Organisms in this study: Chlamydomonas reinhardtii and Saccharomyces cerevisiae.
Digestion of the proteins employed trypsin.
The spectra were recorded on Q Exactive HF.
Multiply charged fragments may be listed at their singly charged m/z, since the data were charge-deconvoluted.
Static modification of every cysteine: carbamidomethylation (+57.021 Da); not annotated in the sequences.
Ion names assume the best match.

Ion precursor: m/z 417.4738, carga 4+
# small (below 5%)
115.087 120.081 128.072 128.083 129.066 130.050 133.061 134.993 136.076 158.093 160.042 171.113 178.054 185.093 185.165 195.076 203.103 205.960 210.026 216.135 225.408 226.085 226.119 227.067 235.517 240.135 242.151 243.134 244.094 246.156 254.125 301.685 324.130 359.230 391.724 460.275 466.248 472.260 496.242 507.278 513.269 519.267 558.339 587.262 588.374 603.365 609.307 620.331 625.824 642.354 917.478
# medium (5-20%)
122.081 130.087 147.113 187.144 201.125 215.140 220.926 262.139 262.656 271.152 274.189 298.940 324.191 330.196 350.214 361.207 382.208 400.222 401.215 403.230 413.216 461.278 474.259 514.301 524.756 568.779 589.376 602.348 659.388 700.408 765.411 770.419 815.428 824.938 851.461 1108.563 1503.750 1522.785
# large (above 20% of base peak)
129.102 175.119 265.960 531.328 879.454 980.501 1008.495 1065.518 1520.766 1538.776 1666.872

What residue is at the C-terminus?
Lysine (K).

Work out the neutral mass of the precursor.
It is 1665.866 Da, since (m/z − 1.00728) × 4 gives that value.

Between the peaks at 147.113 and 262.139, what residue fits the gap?
The interval measures 115.026 and matches aspartate (D), residue mass 115.027.

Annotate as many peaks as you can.
int. GA (129.066), y1-H2O (129.102), y1-NH3 (130.087), y1 (147.113), int. PS (185.093), int. GAI (242.151), int. NE (244.094), b2-NH3 (254.125), y2 (262.139), b4²⁺ (262.656), b2 (271.152), y5²⁺ (301.685), y6²⁺ (330.196), y3-NH3 (401.215), prec-NH3⁴⁺ (413.216), y13³⁺ (466.248), b9-NH3²⁺ (496.242), b4-NH3 (507.278), y4-NH3 (514.301), y4 (531.328), b11²⁺ (568.779), int. PRPSGN (609.307), y6-NH3 (642.354), y6 (659.388), b7 (765.411), y7-H2O (770.419), a8 (851.461), b8 (879.454), a9 (980.501), b9 (1008.495), b10 (1065.518), b14-NH3 (1503.750), b14 (1520.766), prec (1666.872)

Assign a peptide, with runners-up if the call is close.
NRPRPSGNEGAIRDK (confidence 99%)

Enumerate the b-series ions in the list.
b2, b4, b7, b8, b9, b10, b11 and b14.

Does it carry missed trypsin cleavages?
The count is 1, after R13.